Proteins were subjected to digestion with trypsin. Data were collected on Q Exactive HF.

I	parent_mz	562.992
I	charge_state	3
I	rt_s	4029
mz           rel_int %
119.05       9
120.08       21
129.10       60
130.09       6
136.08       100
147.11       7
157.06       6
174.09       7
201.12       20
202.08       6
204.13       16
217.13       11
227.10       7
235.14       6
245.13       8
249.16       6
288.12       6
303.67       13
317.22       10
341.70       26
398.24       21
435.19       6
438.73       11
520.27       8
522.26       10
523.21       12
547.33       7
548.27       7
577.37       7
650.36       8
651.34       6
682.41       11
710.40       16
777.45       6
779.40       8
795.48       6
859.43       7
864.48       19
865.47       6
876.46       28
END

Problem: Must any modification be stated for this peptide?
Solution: No modification to report.

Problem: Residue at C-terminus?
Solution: Lysine (K)

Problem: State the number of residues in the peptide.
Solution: A total of 14 residues.

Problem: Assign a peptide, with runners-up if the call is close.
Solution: RKVYYISAEFLIGK (near certain, 99%)

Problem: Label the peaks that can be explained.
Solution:
120.08	imm(F)
129.10	y1-H2O+
130.09	y1-NH3+
136.08	imm(Y)
147.11	y1+
204.13	y2+
288.12	SAE internal
317.22	y3+
435.19	SAEF internal
547.33	b4+
577.37	y5+
710.40	b5+
777.45	y7+
864.48	y8+

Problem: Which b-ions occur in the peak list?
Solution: b4 and b5.